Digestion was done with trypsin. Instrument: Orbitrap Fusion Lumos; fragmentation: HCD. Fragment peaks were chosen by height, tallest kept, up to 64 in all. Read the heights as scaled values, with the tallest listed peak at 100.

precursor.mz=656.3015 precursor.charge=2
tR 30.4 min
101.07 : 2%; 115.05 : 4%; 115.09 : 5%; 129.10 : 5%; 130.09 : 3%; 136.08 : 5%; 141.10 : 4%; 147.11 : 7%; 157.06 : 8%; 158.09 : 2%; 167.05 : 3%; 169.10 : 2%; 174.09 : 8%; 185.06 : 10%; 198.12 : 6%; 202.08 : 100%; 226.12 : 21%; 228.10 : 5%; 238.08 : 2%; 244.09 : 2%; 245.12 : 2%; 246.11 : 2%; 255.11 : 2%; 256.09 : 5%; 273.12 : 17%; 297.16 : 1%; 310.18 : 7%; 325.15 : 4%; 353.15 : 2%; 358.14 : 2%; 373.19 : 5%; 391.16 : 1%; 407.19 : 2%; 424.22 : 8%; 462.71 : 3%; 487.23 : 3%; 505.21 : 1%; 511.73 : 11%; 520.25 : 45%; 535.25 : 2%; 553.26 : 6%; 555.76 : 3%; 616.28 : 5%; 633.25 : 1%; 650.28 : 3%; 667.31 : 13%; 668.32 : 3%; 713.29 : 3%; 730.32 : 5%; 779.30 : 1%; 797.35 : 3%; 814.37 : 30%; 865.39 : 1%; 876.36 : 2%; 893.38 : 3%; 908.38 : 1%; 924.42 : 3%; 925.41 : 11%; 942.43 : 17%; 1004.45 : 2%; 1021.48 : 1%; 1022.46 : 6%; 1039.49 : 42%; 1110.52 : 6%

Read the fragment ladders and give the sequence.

Precursor: m/z 656.3015; charge: 2+; neutral mass: 1310.588 Da.

We read the y series from the C-terminus, starting from water plus a proton (19.018):
y1 147.11: +128.09 = K
y2 310.18: +163.07 = Y
y3 424.22: +114.04 = N
y4 553.26: +129.04 = E
y5 667.31: +114.05 = N
y6 814.37: +147.06 = F
y7 942.43: +128.06 = Q
y8 1039.49: +97.06 = P
y9 1110.52: +71.03 = A
End of the y ladder to MH+: 201.08 = a gap (could be N + S, in either order)

b series, reading in from the N-terminus, initial value a proton (1.007):
b2 202.08: +201.07 = a gap (could be N + S, in either order)
b3 273.12: +71.04 = A

Result: <201.07>APQFNENYK, incomplete where a mass is shown.

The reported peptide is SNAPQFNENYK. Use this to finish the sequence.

201.07 Da is SN, whose residues add up to 201.075.
Total: 1310.589 Da calculated, 1310.588 Da from the precursor.

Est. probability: 99%
Labelled peaks: b2 (202.08), y8(2+) (520.25), y8 (1039.49), y6 (814.37), int(PQ) (226.12), b3 (273.12), y7 (942.43), y5 (667.31), y8-NH3(2+) (511.73), y7-NH3 (925.41), b2-NH3 (185.06), a2 (174.09), y3 (424.22), y1 (147.11), y2 (310.18), y9 (1110.52), y4 (553.26), int(PQ-CO) (198.12), y8-NH3 (1022.46), Imm-Y (136.08), int(PQFNE) (616.28), b3-NH3 (256.09), int(PQF) (373.19), y1-H2O (129.10), int(PQFNEN) (730.32), y5-H2O(2+) (325.15), int(AP-CO) (141.10), y9(2+) (555.76), int(PQFN) (487.23), y1-NH3 (130.09), y6-NH3 (797.35), y7-H2O (924.42), y5-NH3 (650.28), y7-H2O(2+) (462.71), Imm-Q (101.07), int(AP) (169.10), int(NE) (244.09), b4-NH3 (353.15), y4-H2O (535.25), int(NEN) (358.14), b3-H2O (255.11), a3 (245.12), y3-NH3 (407.19), int(APQ) (297.16), int(FNE) (391.16), int(FNEN) (505.21), y8-H2O (1021.48)